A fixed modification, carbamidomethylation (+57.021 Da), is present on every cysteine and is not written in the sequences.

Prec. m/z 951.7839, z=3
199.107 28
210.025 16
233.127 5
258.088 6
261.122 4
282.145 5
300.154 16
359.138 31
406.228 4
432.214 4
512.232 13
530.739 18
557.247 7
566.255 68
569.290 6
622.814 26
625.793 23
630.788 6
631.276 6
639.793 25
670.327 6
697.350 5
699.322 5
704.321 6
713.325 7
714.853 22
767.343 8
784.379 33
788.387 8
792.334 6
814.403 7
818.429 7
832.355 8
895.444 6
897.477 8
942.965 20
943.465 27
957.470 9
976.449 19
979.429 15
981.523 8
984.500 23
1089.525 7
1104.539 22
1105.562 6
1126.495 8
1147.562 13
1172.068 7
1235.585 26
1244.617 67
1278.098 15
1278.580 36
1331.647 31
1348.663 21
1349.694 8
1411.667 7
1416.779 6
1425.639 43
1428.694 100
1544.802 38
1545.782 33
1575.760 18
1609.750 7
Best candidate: TPTPDPAEHNAFFPSPYSLSQYTSAK
ID confidence: 99%
Modifications: none; Molecular formula: C130H185N31O42; Error: +0.2 ppm; Bond coverage: 16 of 25; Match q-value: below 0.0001; Protein match: Protein/nucleic acid deglycase HchA (hchA, Q9I4K0); Species: Pseudomonas aeruginosa; Measured neutral mass: 2852.330 Da; Stretches of unproven order: T1-P2, P4-D5, P6-N10, T23-K26
What each peak is: 199.107 [b2], 233.127 [int. PY-28], 261.122 [int. PY], 282.145 [b3-18], 300.154 [b3], 406.228 [y4], 512.232 [b5], 530.739 [b10(2+)], 557.247 [b11-18(2+)], 566.255 [b11(2+)], 569.290 [y5], 622.814 [y11(2+)], 630.788 [b12-18(2+)], 631.276 [b12-17(2+)], 639.793 [b12(2+)], 697.350 [y6], 704.321 [b13-18(2+)], 713.325 [b13(2+)], 714.853 [y13(2+)], 784.379 [y7], 788.387 [y14(2+)], 897.477 [y8], 984.500 [y9], 1147.562 [y10], 1244.617 [y11], 1278.580 [b12], 1331.647 [y12], 1411.667 [y13-17], 1425.639 [b13], 1428.694 [y13], 1575.760 [y14], 1609.750 [b15]

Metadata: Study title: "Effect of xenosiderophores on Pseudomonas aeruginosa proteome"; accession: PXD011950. Sample from Pseudomonas aeruginosa PAO1. Sample details: strain: PAO1; material: cell lysate; medium: iron-starvation medium. enzyme=trypsin. MS instrument: Q Exactive.